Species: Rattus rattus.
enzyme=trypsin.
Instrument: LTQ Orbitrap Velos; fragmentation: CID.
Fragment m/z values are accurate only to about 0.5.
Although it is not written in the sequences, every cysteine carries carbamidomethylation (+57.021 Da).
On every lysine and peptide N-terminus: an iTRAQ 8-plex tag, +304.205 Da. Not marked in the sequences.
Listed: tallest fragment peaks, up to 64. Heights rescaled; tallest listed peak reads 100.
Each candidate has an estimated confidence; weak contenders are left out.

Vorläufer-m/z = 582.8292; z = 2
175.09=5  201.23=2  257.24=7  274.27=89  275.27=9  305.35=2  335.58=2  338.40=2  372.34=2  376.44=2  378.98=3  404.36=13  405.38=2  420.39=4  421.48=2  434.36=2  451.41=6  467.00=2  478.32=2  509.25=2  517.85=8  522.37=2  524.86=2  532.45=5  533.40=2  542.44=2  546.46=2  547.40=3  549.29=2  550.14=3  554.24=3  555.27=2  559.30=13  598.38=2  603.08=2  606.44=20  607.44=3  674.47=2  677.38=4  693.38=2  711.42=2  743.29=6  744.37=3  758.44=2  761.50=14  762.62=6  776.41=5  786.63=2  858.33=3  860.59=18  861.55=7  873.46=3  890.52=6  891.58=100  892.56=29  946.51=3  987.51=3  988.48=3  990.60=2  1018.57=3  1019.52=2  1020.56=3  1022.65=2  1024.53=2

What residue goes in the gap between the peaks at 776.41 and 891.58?
Peak-to-peak difference 115.17; matches aspartate (D), residue mass 115.03.

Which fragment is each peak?
175.09: y1 +R, 274.27: y2 +V, 559.30: y5 +AVD, 674.47: y6 +D, 761.50: y7 +S, 404.36: b1 +V, 606.44: b3 +SD, 677.38: b4 +A, 776.41: b5 +V, 891.58: b6 +D, 990.60: b7 +V, 257.24: y2-NH3, 873.46: b6-H2O, 376.44: a1, 405.38: b1 isotope, 607.44: b3 isotope, 762.62: y7 isotope, 892.56: b6 isotope

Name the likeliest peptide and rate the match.
VSDAVDVR
Assignment confidence: 99%

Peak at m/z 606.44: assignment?
m/z 606.44, ion b3, the first 3 residues (VSD), charge 1+.

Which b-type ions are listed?
b1, b3, b4, b5, b6 and b7.